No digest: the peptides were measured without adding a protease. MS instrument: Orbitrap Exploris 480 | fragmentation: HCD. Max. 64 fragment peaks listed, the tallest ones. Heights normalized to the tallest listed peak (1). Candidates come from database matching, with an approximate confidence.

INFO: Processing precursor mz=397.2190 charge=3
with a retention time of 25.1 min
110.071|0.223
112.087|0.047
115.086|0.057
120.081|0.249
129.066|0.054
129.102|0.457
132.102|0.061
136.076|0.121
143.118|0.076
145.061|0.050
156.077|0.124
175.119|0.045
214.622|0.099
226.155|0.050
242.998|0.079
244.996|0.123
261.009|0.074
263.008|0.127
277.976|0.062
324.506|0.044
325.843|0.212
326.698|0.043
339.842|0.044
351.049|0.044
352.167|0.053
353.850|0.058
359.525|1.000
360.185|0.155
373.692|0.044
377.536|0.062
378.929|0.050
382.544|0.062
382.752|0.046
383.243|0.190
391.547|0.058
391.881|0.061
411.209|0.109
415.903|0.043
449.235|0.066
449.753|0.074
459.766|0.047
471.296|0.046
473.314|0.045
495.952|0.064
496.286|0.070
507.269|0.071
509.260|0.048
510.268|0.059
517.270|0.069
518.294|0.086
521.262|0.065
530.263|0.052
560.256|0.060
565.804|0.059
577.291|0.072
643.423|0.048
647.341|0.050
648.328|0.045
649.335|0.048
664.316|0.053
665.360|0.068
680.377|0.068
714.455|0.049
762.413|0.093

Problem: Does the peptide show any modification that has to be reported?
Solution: No.

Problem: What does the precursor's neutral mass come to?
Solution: Neutral mass = 3 × (m/z − 1.00728) = 1188.635 Da.

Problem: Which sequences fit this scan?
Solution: RDRPFERTI
Assignment confidence: 99%
Alternative assignments: none

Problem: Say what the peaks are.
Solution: R-NH3 immonium at 112.087, F immonium at 120.081, y1+ at 132.102, b3++ at 214.622, parent-NH3+++ at 391.547, parent-NH3+++ 13C at 391.881, b3-NH3+ at 411.209, y7++ at 459.766, y8++ at 517.270, y4+ at 518.294, b8-NH3++ at 521.262, y5-NH3+ at 648.328, y5+ at 665.360, y6+ at 762.413

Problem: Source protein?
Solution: Syntenin-1 (SDCBP, O00560, Homo sapiens), residues 191 to 199.

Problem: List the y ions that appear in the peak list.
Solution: y1, y4, y5, y6, y7 and y8.

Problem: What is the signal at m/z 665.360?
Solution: m/z 665.360 is due to y5+, that is, the last 5 residues (FERTI), charge 1+.

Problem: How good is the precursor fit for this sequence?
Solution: The calculated m/z is 397.2194, so the error is -1.0 ppm.